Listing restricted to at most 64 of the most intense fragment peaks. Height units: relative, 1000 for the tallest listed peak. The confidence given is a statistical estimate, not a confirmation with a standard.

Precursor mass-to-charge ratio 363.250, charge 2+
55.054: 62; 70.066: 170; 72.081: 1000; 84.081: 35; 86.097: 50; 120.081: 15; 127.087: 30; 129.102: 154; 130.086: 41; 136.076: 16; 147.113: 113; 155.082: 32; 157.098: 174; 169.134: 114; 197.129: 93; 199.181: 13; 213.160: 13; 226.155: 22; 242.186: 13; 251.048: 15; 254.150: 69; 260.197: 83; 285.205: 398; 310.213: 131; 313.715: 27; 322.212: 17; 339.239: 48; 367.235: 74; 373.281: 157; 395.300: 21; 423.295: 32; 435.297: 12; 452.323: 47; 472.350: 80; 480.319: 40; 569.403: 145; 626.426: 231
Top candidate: VGPVLLK
Confidence in the match: 99%
Not ruled out: none close
Chemical formula: C35H64N8O8
Explained intensity: 92%
Bond coverage: 6 of 6
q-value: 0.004
Protein's organism: Sordaria macrospora
Precursor neutral mass: 724.485 Da
Annotated peaks:
55.054: 62 unknown; 70.066: 170 immonium P; 72.081: 1000 immonium V; 84.081: 35 immonium K-NH3; 86.097: 50 immonium L/I; 120.081: 15 unknown; 127.087: 30 int(GP-CO); 129.102: 154 a2; 130.086: 41 y1-NH3; 136.076: 16 unknown; 147.113: 113 y1; 155.082: 32 int(GP); 157.098: 174 b2; 169.134: 114 int(PV-CO); 197.129: 93 int(PV); 199.181: 13 unknown; 213.160: 13 int(VL); 226.155: 22 a3; 242.186: 13 y2-H2O; 251.048: 15 unknown; 254.150: 69 b3; 260.197: 83 y2; 285.205: 398 y5(2+); 310.213: 131 int(PVL); 313.715: 27 y6(2+); 322.212: 17 unknown; 339.239: 48 unknown; 367.235: 74 int(GPVL); 373.281: 157 y3; 395.300: 21 unknown; 423.295: 32 int(PVLL); 435.297: 12 unknown; 452.323: 47 unknown; 472.350: 80 y4; 480.319: 40 unknown; 569.403: 145 y5; 626.426: 231 y6

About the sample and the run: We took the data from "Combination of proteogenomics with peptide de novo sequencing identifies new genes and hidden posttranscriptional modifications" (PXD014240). The sample was obtained from Sordaria macrospora. The sample: strain: R19027 (wild type); genotype: wild type; genome: PRJNA391581; material: mycelium; time: 7 days; medium: BMM liquid medium; method: trypsin digestion, pH 8. The protease used was trypsin.